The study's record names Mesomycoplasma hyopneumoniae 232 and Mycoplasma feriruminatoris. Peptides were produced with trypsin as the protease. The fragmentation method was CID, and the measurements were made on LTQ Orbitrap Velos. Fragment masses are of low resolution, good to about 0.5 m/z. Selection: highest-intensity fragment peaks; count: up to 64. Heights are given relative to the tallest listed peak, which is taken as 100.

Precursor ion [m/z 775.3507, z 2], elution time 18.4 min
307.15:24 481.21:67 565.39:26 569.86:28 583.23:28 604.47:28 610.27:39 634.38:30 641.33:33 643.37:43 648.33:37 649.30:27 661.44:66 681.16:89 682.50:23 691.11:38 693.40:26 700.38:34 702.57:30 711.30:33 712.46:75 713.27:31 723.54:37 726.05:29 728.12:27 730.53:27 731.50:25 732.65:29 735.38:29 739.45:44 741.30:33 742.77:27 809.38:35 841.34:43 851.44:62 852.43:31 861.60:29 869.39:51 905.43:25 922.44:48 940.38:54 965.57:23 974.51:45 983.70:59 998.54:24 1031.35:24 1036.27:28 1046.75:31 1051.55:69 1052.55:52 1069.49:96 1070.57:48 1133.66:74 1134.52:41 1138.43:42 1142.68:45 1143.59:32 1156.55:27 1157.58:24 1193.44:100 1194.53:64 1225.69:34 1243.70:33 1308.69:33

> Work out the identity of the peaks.
307.15	y3 +SSN
481.21	y5 +SS
610.27	y6 +E
681.16	y7 +A
809.38	y8 +Q
1193.44	y12
661.44	y13^2 +K
583.23	b5
741.30	b7 +SA
869.39	b8 +Q
940.38	b9 +A
1069.49	b10 +E
1156.55	b11 +S
565.39	b5-H2O
922.44	b9-H2O
1070.57	b10 13C
1157.58	b11 13C
1194.53	y12 13C

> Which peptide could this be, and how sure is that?
EVKPESAQAESSSSN
P(correct): 99%
Lower-ranked matches: -